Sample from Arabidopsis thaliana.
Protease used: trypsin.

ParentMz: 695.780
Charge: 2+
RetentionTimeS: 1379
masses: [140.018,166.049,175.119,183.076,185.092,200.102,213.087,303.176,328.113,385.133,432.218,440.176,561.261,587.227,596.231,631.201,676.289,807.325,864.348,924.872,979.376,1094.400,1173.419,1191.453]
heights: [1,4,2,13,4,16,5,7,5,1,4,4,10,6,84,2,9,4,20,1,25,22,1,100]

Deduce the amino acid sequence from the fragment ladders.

Since the precursor at m/z 695.780 has charge 2+, its neutral mass is 1389.545 Da.

We read the y series from the C-terminus, starting from water plus a proton (19.018):
y1 175.119: +156.101 = R
y2 303.176: +128.057 = Q
y3 432.218: +129.042 = E
y4 561.261: +129.043 = E
y5 676.289: +115.028 = D
y6 807.325: +131.036 = M
y7 864.348: +57.023 = G
y8 979.376: +115.028 = perhaps D
y9 1094.400: +115.024 = D
y10 1191.453: +97.053 = P
From the last y ion to the whole peptide (MH+): 199.10 = perhaps A + Q (order unknown)

That gives [gap 199.10]PD[gap 115.028]GMDEEQR; these steps do not settle the rest.

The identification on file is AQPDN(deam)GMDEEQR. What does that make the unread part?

AQ accounts for the 199.10 gap (calc. 199.096).
N(deam) accounts for the 115.028 gap (calc. 115.027).
The peptide's calculated mass is 1389.547 Da.

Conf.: very strong, 99%
Peak annotations:
175.119  y1
303.176  y2
432.218  y3
561.261  y4
676.289  y5
807.325  y6
864.348  y7
979.376  y8
1094.400  y9
1191.453  y10
596.231  y10++
200.102  b2
587.227  y10-H2O++
183.076  b2-NH3
185.092  internal PD-CO
213.087  internal PD
328.113  internal PDN(deam)
385.133  internal PDN(deam)G
631.201  internal PDN(deam)GMD